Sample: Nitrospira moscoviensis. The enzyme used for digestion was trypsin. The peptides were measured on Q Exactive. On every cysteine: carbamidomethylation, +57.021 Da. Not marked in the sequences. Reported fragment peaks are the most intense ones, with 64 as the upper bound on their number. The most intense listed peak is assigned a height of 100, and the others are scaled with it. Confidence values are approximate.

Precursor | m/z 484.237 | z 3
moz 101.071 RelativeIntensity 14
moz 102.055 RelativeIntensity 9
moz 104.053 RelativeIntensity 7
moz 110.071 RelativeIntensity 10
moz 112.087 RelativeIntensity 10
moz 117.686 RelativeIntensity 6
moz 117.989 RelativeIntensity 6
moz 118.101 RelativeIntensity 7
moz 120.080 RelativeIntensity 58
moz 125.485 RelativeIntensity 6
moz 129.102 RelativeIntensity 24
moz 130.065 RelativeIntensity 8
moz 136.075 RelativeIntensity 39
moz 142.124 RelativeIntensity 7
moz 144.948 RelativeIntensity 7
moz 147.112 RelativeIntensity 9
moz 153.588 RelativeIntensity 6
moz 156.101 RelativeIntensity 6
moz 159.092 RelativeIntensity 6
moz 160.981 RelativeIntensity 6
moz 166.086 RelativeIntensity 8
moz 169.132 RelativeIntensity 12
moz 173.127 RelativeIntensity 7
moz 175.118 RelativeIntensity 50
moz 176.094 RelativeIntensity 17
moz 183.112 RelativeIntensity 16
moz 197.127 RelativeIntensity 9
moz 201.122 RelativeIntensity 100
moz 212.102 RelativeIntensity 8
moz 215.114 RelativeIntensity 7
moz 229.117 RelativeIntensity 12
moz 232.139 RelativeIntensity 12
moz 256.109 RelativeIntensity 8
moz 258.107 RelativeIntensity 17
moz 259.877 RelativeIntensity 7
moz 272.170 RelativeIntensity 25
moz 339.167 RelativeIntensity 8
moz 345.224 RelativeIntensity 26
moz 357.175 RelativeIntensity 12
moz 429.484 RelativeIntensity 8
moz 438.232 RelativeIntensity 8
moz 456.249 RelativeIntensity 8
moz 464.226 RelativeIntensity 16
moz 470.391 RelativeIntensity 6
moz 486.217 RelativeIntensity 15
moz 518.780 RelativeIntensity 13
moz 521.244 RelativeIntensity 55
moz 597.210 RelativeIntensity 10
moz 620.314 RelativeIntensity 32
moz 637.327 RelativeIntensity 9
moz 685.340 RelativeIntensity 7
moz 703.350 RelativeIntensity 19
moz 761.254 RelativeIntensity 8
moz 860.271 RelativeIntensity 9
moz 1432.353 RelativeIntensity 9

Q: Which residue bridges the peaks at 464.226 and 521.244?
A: The distance between the peaks is 57.018, which fits the residue mass of glycine (G), 57.021.

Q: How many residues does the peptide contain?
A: Length: 13 residues.

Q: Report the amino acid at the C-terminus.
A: Arginine, symbol R.

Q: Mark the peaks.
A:
| m/z | ion |
|---|---|
| 175.118 | y(1) +R |
| 464.226 | y(4) +GMT |
| 521.244 | y(5) +G |
| 620.314 | y(6) +V |
| 229.117 | b(2) +DI |
| 357.175 | b(3) +Q |
| 486.217 | b(4) +E |
| 703.350 | y(7)-CH4SO |
| 339.167 | b(3)-H2O |
| 201.122 | a(2) |
| 101.071 | Imm-Q |
| 102.055 | Imm-E |
| 104.053 | Imm-M |
| 112.087 | Imm-R-NH3 |

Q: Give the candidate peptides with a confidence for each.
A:
1. DIQEVVM[+15.9949]VGGMTR 0.99

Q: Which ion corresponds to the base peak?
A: The ion a(2) gives the peak at m/z 201.122; it corresponds to the first 2 residues (DI), charge 1+, minus CO.

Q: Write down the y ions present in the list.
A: y1, y4, y5 and y6.